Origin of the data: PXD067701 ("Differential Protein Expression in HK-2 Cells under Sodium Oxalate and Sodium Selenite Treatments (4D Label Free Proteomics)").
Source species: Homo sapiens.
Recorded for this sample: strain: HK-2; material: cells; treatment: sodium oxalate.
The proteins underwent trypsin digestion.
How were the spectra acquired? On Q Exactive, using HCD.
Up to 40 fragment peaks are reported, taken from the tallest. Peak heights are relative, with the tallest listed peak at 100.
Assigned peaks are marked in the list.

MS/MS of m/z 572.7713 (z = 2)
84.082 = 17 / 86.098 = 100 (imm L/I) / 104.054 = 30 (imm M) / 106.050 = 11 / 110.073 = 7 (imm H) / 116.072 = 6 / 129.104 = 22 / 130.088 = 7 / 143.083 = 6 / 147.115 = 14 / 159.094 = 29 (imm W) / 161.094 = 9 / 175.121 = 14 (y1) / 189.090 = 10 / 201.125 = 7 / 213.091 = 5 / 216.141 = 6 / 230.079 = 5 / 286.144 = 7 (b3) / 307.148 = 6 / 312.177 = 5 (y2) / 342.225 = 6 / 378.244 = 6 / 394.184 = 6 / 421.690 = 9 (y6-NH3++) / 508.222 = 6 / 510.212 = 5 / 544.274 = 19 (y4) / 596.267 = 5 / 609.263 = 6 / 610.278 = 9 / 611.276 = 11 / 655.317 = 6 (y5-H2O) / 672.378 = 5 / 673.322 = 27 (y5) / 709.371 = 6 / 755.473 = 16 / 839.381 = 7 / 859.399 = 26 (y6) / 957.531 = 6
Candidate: DGLWETMHR (confidence 98%)
Monoisotopic mass: 1143.5131 Da
Intensity explained: 54%
Bonds covered: 5 of 8
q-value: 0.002
Protein match: [Pyruvate dehydrogenase [acetyl-transferring]]-phosphatase 1, mitochondrial (PDP1, Q9P0J1)
Position in protein: 418-426
Organism: Homo sapiens
Precursor neutral mass: 1143.528 Da
Cleavage: one end was not made by the enzyme
Stretches of unproven order: D1-L3, T6-M7